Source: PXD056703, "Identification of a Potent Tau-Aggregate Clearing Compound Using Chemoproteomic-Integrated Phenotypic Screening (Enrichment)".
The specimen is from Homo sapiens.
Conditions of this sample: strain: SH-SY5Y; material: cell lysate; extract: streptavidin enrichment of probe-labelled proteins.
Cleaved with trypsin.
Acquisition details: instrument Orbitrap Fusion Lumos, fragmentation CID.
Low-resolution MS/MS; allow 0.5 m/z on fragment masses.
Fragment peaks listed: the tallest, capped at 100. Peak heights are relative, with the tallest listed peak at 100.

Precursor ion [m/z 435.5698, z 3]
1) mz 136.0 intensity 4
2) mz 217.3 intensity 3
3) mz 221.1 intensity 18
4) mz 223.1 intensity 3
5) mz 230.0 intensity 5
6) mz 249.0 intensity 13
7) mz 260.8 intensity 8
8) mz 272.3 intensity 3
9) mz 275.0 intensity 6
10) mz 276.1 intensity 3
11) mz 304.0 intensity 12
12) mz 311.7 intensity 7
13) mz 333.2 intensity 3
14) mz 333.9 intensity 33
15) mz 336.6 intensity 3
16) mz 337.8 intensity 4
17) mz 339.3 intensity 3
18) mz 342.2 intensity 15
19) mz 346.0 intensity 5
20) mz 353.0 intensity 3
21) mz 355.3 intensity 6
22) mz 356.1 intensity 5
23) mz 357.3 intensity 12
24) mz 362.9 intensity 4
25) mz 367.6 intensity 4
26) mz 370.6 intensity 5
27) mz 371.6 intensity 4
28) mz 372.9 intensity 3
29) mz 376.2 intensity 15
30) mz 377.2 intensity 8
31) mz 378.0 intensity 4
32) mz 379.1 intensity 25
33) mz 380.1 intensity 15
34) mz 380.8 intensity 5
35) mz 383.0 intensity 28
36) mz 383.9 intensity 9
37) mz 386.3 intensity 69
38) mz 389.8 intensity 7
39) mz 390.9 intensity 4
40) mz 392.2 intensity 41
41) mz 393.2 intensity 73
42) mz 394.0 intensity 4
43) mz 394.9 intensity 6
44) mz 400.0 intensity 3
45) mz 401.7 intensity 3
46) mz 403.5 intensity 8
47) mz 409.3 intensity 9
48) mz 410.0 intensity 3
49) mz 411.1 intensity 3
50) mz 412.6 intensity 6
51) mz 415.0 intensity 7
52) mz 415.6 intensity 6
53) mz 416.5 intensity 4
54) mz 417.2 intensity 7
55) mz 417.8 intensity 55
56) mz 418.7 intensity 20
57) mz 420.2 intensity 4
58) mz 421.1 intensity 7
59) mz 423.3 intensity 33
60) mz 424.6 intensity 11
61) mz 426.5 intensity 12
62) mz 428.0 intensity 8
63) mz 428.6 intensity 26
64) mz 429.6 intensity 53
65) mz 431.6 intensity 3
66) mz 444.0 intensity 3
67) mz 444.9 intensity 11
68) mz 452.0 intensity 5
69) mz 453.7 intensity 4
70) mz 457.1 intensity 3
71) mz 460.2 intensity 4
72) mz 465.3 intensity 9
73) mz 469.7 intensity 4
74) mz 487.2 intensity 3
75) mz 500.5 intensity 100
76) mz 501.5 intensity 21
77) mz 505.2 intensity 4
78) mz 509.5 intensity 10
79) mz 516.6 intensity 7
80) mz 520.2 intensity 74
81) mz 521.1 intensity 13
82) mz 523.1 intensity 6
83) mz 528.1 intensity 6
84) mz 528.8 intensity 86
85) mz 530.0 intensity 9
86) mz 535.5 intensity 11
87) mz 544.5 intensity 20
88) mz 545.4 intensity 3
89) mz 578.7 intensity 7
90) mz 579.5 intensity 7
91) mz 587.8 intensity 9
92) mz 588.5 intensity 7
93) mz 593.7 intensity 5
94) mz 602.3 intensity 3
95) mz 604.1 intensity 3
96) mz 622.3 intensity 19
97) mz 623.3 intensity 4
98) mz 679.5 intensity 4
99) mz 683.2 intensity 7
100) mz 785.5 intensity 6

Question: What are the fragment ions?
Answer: [(376.2, "y1"), (520.2, "y3"), (683.2, "y4"), (342.2, "y4++"), (528.8, "y7++"), (249.0, "b2"), (523.1, "b4"), (622.3, "b5"), (393.2, "b6++"), (465.3, "b8++"), (221.1, "a2"), (429.6, "parent-H2O+++"), (136.0, "Y immonium"), (521.1, "y3 13C"), (623.3, "b5 13C")]

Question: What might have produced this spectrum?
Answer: TFHHVYSGK(+229.16) [99%]

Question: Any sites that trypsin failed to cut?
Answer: There are none.